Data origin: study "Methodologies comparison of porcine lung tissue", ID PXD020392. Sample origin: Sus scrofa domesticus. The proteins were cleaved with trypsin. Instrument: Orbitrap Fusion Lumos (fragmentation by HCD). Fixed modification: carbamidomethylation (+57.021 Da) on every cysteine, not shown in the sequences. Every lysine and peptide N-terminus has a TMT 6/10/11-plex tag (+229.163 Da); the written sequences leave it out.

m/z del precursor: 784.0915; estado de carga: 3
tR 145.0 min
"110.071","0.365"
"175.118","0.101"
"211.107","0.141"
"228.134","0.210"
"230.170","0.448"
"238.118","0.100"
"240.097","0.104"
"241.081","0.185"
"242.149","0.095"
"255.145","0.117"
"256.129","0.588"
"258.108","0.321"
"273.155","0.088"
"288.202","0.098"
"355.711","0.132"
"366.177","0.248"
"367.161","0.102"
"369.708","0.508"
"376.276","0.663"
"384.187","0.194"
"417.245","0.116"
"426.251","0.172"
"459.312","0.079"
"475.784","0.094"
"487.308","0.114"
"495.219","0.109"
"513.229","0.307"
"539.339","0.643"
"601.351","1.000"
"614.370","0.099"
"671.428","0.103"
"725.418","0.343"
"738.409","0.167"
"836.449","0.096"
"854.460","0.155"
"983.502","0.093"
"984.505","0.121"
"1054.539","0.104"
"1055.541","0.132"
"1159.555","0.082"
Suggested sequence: GSLNHLVLQLEQEQDELR (confident)
Monoisotopic mass: 2349.2491 Da | Precursor mass error: +1.5 ppm | Matched intensity: 37% | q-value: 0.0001 | Observed mass: 2349.253 Da
What each peak is: imm. H (110.071), y1 (175.118), intact tag (230.170), y2 (288.202), b5++ (369.708), y3 (417.245), b6++ (426.251), a3 (459.312), b7++ (475.784), b3 (487.308), b4 (601.351), b5 (738.409), y9 (1159.555)